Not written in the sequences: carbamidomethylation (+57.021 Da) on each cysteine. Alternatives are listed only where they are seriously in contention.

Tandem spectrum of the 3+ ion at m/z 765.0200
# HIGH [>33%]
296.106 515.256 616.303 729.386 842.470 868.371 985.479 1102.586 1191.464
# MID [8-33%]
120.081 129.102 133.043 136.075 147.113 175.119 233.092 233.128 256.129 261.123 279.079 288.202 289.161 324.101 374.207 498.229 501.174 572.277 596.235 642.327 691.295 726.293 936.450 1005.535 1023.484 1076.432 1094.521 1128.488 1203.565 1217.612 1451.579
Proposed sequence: CYPRNPCQDPYILTPENR, 99%
Modified residues: only the fixed ones | Formula: C98H149N29O31S2 | Monoisotopic mass: 2292.0416 Da | Precursor mass error: -1.5 ppm | Bond coverage: 11 of 17 | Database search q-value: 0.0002 | From protein: EGF-containing fibulin-like extracellular matrix protein 1 (EFEMP1, Q12805) | Organism: Homo sapiens | Measured neutral mass: 2292.038 Da | Order taken from the database: C1-Y2, P3-N5, P6-Q8, P15-E16
Marked peaks: a1+ 133.043, imm. Y 136.075, y1+ 175.119, int(YP-CO) 233.128, int(YP) 261.123, y2+ 289.161, a2+ 296.106, b2+ 324.101, int(PYI) 374.207, y4-NH3+ 498.229, int(PCQD) 501.174, y4+ 515.256, b9++ 596.235, y5+ 616.303, b5+ 691.295, b11++ 726.293, y6+ 729.386, y7+ 842.470, y16++ 985.479, y8+ 1005.535, b8+ 1076.432, y9+ 1102.586, b9+ 1191.464, y10+ 1217.612, b11+ 1451.579

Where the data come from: In terms of species, the sample is from Homo sapiens. Peptides were generated by digestion with trypsin. MS2 spectra: HCD, acquired on Q Exactive.